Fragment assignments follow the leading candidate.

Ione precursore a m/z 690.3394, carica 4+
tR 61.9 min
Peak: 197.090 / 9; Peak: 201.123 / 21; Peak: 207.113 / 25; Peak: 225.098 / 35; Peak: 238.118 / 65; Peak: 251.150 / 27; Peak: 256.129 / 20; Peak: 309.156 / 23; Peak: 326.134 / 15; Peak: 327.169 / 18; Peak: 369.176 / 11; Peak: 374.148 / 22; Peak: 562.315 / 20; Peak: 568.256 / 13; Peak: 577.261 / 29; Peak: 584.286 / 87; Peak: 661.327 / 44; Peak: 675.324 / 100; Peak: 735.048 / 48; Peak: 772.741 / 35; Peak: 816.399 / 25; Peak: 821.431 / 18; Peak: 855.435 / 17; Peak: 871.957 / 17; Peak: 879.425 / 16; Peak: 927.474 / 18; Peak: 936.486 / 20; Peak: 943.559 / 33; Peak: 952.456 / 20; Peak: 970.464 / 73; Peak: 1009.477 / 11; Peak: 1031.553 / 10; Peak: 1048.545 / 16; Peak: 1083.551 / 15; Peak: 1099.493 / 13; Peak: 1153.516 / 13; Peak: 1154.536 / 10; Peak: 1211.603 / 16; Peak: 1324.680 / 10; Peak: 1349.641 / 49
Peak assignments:
y3 +SHM	374.15
y5 +PL	584.29
y8 +GTL	855.44
y9 +N(deam)	970.46
y10 +I	1083.55
b2 +LH	251.15
b10	1153.52
b10++	577.26
b12 +PV	1349.64
b12++	675.32
b18++	952.46
b10-H2O++	568.26
internal LS	201.12
internal SH	225.10
internal PGT-H2O	238.12
internal PGT	256.13
internal PGTA	327.17
Best match: LHMAQHYQSGPVPGTAIN(deam)GTLPLSHM
Posterior probability: 0.90
Mods: deamidation on N18 | Chemical formula: C121H188N34O36S2 | Theoretical neutral mass: 2757.3367 Da | Mass error: -3.0 ppm | Backbone bonds with an ion: 8 of 25 | Source protein: SRY (sex determining region Y)-box 2 (Sox2, Q60I23) | Location: 294-319 | Taxon: Mus musculus | Precursor neutral mass: 2757.328 Da

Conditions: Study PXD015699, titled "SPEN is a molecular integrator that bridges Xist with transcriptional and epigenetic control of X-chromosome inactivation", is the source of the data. This sample is of Mus musculus origin. Recorded for this sample: material: nuclear extract; extract: GFP-trap immunoprecipitate. The digesting enzyme was trypsin. Acquisition: HCD on Q Exactive HF-X.